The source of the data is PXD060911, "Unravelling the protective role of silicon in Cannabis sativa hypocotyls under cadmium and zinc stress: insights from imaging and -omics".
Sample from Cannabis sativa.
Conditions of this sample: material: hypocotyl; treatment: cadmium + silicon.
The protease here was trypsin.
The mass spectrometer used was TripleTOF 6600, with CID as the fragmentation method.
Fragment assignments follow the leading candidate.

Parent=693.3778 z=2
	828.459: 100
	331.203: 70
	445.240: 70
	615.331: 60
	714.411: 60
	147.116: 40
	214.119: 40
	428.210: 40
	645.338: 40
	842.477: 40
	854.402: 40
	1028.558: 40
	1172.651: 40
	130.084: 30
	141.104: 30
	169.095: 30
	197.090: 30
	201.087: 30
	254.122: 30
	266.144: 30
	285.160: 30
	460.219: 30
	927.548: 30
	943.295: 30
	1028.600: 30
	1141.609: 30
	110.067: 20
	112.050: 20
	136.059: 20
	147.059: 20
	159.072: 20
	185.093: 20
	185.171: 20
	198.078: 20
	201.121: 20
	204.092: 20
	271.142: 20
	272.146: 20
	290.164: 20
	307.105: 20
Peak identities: y1 at 147.116, b2-NH3 at 197.090, b2 at 214.119, b3 at 271.142, y3 at 331.203, y4-NH3 at 428.210, y4 at 445.240, y7 at 714.411, y8 at 828.459, y10 at 1028.558
Likeliest peptide: VNGSTVNVGINPSK
How sure: confident, 99%
Modifications: none
Monoisotopic mass: 1384.7310 Da
Matched intensity: 38%
Order not shown by the fragments: V1-N2, T5-V6, V8-I10, P12-S13